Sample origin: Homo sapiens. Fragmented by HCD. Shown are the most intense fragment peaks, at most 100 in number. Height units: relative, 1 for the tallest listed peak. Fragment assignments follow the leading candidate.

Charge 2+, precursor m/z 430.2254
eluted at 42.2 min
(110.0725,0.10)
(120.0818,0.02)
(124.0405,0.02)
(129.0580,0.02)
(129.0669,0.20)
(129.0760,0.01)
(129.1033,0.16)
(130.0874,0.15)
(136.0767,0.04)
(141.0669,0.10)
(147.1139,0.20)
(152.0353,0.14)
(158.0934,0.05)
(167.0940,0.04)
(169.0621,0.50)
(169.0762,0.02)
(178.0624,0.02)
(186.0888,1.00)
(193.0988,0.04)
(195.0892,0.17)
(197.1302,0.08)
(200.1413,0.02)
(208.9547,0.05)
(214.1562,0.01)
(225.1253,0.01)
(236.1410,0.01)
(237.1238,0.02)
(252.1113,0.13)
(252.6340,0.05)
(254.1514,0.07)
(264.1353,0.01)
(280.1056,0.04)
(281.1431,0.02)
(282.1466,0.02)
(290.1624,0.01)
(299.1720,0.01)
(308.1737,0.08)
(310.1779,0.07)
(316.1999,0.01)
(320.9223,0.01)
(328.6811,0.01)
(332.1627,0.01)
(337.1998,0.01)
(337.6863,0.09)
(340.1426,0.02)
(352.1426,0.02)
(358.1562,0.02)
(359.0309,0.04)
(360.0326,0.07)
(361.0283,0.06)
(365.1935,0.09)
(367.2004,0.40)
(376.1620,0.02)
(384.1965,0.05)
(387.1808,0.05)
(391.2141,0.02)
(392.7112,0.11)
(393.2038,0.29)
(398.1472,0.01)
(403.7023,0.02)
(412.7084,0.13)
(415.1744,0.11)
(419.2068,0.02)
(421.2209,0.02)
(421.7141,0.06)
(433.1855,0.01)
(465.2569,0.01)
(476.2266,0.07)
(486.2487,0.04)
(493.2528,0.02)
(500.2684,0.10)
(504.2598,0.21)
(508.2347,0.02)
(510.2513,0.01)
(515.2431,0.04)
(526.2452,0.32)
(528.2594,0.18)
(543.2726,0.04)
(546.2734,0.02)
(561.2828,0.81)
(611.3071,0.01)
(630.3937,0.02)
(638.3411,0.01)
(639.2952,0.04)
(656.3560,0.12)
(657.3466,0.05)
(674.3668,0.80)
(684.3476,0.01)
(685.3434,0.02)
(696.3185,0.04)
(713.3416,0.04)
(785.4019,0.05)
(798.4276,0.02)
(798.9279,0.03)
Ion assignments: y1 +K = 147.1139 | y2 +Y = 310.1779 | y3 +G = 367.2004 | y4 +H = 504.2598 | y4++ = 252.6340 | y5 +G = 561.2828 | y5++ = 281.1431 | y6 +I = 674.3668 | y6++ = 337.6863 | b2 +GQ = 186.0888 | b3 +I = 299.1720 | b5 +GH = 493.2528 | b7 +GY = 713.3416 | y1-H2O = 129.1033 | y1-NH3 = 130.0874 | y4-H2O = 486.2487 | y6-NH3 = 657.3466 | y7-NH3 = 785.4019 | y7-NH3++ = 393.2038 | b2-NH3 = 169.0621 | b3-NH3 = 282.1466 | b5-NH3 = 476.2266 | b7-NH3 = 696.3185 | a2 = 158.0934 | a5 = 465.2569 | a7 = 685.3434 | precursor-H2O++ = 421.2209 | precursor-NH3++ = 421.7141 | int GH-CO = 167.0940 | int GH = 195.0892 | int GHG = 252.1113 | int IGH = 308.1737 | int HGY = 358.1562 | int IGHG = 365.1935 | int GHGY = 415.1744 | immonium H = 110.0725 | immonium Y = 136.0767
Possible identities:
#1 GQIGHGYK (prob. 0.99)
PTMs: none; Formula: C38H58N12O11; Calculated mass: 858.4348 Da; Matched intensity: 69%; Backbone bonds with an ion: 6 of 7; Precursor neutral mass: 858.436 Da; Residues whose order the peaks leave open: G1-Q2